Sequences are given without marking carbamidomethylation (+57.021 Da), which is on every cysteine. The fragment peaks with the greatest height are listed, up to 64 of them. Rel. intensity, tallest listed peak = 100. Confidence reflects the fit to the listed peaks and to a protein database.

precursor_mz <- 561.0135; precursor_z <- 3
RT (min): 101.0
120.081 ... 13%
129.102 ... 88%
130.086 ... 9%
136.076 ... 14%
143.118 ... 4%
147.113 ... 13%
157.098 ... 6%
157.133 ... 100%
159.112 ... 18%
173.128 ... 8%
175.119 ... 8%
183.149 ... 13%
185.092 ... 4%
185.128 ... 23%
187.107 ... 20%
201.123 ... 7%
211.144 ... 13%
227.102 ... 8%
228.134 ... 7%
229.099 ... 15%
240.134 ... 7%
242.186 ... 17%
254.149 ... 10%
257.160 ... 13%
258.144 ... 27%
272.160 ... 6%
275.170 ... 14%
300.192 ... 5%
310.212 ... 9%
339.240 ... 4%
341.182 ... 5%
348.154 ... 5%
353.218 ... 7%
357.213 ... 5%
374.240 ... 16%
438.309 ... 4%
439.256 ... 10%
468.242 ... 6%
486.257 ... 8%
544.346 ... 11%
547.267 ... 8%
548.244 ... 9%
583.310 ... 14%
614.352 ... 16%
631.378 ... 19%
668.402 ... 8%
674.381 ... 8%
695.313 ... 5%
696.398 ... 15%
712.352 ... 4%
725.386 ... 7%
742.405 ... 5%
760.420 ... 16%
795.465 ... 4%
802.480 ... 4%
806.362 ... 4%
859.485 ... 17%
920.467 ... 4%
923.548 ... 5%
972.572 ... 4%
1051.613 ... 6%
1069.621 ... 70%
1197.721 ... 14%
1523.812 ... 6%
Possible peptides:
1. AISVIKPIVESGIVQK, probability 0.99
PTMs: none
Monoisotopic mass: 1680.0186 Da
Precursor mass error: +0.1 ppm
Intensity explained: 77%
Backbone bonds with an ion: 12 of 15
Observed mass: 1680.019 Da
Residues the ladder does not order: A1-I2, V4-I5, G12-I13
Labelled peaks: 129.102 = y1-18 | 130.086 = y1-17 | 147.113 = y1 | 157.133 = a2 | 159.112 = internal-SV-28 | 173.128 = internal-IS-28 | 183.149 = internal-PI-28 | 185.128 = b2 | 187.107 = internal-SV | 201.123 = internal-IS | 211.144 = internal-PI | 228.134 = internal-VQ | 242.186 = internal-IK | 254.149 = b3-18 | 257.160 = y2-18 | 258.144 = y2-17 | 272.160 = b3 | 275.170 = y2 | 300.192 = internal-ISV | 310.212 = internal-PIV | 339.240 = internal-IKP | 353.218 = b4-18 | 357.213 = y3-17 | 374.240 = y3 | 438.309 = internal-VIKP | 439.256 = internal-PIVE | 544.346 = y5 | 583.310 = internal-PIVESG | 614.352 = y6-17 | 631.378 = y6 | 742.405 = y7-18 | 760.420 = y7 | 859.485 = y8 | 972.572 = y9 | 1051.613 = y10-18 | 1069.621 = y10 | 1197.721 = y11

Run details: Sample organism: Schistosoma mansoni. Experimental condition: material: male posterior third (back end); time: adult, 45 days after mouse infection; sex: male. Protease for the digest: trypsin.